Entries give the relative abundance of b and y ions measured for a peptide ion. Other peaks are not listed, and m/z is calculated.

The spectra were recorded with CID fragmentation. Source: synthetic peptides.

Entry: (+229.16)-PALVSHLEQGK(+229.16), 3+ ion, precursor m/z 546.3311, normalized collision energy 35
281.182	4	y3^2
376.276	16	y1
398.260	3	b2
402.245	4	y5^2
417.755	90	b6^2
433.297	70	y2
470.774	14	y6^2
474.297	83	b7^2
511.344	12	b3
514.290	9	y7^2
538.819	51	b8^2
561.356	73	y3
563.825	3	y8^2
602.848	60	b9^2
610.413	29	b4
631.359	11	b10^2
655.885	5	y10^2
690.398	100	y4
697.445	60	b5
803.482	32	y5
834.503	20	b6
940.541	1	y6
947.588	2	b7
1027.573	1	y7
1076.630	1	b8

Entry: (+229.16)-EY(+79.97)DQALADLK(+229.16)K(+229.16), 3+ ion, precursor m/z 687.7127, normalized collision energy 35
359.213	6	b1
367.270	5	y2^2
376.276	28	y1
423.812	100	y3^2
481.326	19	y4^2
516.845	13	y5^2
573.387	13	y6^2
602.242	9	b2
608.905	17	y7^2
672.934	86	y8^2
717.269	42	b3
730.448	5	y9^2
733.534	6	y2
843.431	19	b10^2
845.328	11	b4
846.618	10	y3
851.963	11	y10^2
916.365	21	b5
961.645	5	y4
1029.449	9	b6
1032.682	7	y5
1100.486	7	b7
1145.766	5	y6
1215.513	34	b8
1216.803	19	y7

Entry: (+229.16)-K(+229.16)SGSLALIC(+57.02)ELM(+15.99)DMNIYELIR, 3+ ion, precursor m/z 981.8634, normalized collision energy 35
288.203	4	y2
366.244	2	b3^2
401.287	13	y3
403.742	4	y6^2
409.760	6	b4^2
466.302	13	b5^2
501.821	55	b6^2
530.330	28	y4
558.363	89	b7^2
587.428	4	b1
614.905	47	b8^2
657.315	2	y10^2
693.393	62	y5
694.920	53	b9^2
713.857	15	y11^2
759.442	55	b10^2
806.477	21	y6
815.984	100	b11^2
818.514	6	b4
858.394	15	y13^2
889.501	49	b12^2
914.936	17	y14^2
920.520	40	y7
931.598	19	b5
947.015	70	b13^2
1002.635	11	b6
1012.535	26	b14^2
1051.560	28	y8
1069.557	34	b15^2
1115.719	19	b7
1126.099	89	b16^2
1166.587	40	y9
1179.081	4	y20^2
1207.630	45	b17^2
1228.803	28	b8
1272.152	38	b18^2
1313.623	38	y10
1328.694	40	b19^2
1385.236	85	b20^2
1388.834	6	b9
1426.707	17	y11
1517.876	8	b10
1555.750	11	y12
1630.960	4	b11
1715.780	23	y13
1828.864	6	y14

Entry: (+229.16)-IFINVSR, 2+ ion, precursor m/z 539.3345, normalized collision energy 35
175.119	20	y1
262.151	3	y2
343.254	40	b1
361.219	4	y3
475.262	11	y4
490.323	39	b2
588.346	19	y5
603.407	30	b3
717.450	77	b4
735.415	100	y6
816.518	47	b5
903.550	44	b6